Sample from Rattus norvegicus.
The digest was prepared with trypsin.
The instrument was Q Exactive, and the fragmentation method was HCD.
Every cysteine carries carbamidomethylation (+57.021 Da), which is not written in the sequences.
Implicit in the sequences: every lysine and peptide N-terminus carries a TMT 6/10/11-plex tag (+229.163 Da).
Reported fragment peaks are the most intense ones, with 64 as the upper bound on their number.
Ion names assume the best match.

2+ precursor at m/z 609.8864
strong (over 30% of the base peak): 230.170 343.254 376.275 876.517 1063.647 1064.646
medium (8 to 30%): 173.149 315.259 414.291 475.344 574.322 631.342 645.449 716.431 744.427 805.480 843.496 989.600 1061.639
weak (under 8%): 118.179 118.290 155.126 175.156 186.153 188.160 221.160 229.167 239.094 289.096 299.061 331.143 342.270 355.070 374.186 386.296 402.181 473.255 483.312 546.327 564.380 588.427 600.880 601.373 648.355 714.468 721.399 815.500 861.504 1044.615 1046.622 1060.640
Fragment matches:
376.275 → y1 +K
475.344 → y2 +V
588.427 → y3 +L
645.449 → y4 +G
805.480 → y5 +C
876.517 → y6 +A
343.254 → b1 +L
414.291 → b2 +A
574.322 → b3 +C
631.342 → b4 +G
744.427 → b5 +L
843.496 → b6 +V
315.259 → a1
386.296 → a2
546.327 → a3
716.431 → a5
815.500 → a6
600.880 → precursor-H2O++
601.373 → precursor-NH3++
289.096 → internal ACG
331.143 → internal CGL
402.181 → internal ACGL
230.170 → tag ion
Match: LACGLVK
Probability correct: 99%
Calculated monoisotopic mass: 1217.7572 Da | Matched intensity: 70% | Backbone bonds with an ion: 6 of 6